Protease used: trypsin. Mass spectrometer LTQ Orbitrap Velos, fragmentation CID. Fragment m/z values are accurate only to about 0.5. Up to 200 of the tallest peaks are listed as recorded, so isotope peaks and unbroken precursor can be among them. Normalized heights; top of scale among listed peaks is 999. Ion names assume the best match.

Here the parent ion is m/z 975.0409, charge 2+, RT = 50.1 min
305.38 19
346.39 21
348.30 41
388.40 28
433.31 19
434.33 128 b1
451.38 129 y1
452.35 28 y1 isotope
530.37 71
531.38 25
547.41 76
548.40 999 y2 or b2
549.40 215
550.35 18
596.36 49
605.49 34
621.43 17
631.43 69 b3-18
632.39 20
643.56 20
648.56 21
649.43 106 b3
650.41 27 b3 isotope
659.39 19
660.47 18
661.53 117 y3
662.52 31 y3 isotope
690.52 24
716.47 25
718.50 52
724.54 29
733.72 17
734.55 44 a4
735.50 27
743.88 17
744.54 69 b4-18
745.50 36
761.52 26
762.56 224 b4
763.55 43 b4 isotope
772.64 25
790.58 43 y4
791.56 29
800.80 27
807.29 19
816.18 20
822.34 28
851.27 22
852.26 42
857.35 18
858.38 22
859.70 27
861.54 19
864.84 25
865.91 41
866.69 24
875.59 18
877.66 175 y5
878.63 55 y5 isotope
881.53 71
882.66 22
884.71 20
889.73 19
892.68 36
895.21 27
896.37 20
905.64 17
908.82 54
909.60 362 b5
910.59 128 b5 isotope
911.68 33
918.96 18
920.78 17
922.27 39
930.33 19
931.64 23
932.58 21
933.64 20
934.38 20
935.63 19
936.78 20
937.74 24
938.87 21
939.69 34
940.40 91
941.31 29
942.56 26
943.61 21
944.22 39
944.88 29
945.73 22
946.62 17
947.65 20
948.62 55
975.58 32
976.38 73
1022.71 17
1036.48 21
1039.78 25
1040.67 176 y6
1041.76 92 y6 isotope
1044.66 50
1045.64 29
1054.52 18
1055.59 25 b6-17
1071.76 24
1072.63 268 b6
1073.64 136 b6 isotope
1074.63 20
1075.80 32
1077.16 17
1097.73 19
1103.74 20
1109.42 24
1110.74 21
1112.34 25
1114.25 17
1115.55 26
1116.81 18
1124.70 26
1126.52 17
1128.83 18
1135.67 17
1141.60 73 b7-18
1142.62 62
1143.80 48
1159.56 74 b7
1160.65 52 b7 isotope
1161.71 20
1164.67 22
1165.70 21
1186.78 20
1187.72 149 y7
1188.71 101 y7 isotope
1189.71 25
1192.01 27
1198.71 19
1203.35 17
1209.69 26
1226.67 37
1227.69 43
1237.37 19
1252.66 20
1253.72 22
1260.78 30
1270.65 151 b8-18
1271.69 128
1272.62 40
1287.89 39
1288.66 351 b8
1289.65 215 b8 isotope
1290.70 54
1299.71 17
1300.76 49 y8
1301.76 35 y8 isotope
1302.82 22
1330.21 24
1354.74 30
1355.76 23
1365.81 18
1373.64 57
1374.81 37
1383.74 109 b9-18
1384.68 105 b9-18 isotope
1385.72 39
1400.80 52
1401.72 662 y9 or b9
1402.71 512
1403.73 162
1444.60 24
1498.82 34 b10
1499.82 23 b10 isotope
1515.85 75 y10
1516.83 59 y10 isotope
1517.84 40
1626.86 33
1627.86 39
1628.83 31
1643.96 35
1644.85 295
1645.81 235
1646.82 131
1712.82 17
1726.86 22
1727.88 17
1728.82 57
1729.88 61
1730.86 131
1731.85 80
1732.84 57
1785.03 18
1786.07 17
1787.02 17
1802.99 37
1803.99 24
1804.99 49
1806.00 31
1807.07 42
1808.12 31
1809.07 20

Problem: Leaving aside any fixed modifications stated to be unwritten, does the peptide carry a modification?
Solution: Yes. On the peptide: an iTRAQ 8-plex tag on the N-terminus and an iTRAQ 8-plex tag on K11.

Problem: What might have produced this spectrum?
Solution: {"[+304.2054]-ENTLFYSEIPK[+304.2054]": 0.99}

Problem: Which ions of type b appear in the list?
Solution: b1, b3, b4, b5, b6, b7, b8 and b10.